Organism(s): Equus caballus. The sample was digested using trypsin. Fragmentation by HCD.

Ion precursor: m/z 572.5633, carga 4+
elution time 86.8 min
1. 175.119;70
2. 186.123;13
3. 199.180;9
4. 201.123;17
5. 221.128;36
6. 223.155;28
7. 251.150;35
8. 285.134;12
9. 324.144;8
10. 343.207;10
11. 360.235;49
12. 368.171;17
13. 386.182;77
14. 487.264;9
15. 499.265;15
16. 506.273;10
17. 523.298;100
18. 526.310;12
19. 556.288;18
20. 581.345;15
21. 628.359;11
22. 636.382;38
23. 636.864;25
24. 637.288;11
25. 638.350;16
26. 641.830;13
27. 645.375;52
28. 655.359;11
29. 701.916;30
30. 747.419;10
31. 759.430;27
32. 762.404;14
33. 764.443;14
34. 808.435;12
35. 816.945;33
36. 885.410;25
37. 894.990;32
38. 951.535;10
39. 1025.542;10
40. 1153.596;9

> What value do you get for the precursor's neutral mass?
2286.224 Da; that is (m/z − 1.00728) times 4.

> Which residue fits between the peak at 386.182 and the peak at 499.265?
A gap of 113.083 fits leucine or isoleucine (L/I), residue mass 113.084.

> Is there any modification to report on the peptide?
No.

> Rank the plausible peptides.
TFHLGVDDIQRIQQLYGKR
P(correct): 0.99
Also possible: -

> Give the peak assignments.
y1 (175.119), y3 (360.235), y4 (523.298), y5 (636.382), y6 (764.443), y9 2+ (581.345), y10 2+ (645.375), y11 2+ (701.916), y12 2+ (759.430), y13 2+ (816.945), y15 2+ (894.990), y16 2+ (951.535), b3 (386.182), b4 (499.265), b5 (556.288), b6 (655.359), b8 (885.410), b11 2+ (641.830), b13 2+ (762.404), y3-NH3 (343.207), y4-NH3 (506.273), y6-NH3 (747.419), y10-NH3 2+ (636.864), y13-NH3 2+ (808.435), b3-H2O (368.171), a2 (221.128), int GK (186.123), int HL-CO (223.155), int HL (251.150), int FH (285.134), int QRIQ (526.310)

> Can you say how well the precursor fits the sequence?
Theoretical m/z 572.5631; mass error +0.3 ppm.

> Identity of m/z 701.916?
Identity of m/z 701.916: y11 2+ - the last 11 residues (IQRIQQLYGKR), charge 2+.

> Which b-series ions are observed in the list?
b3, b4, b5, b6, b8, b11 and b13.

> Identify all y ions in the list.
y1, y3, y4, y5, y6, y9, y10, y11, y12, y13, y15 and y16.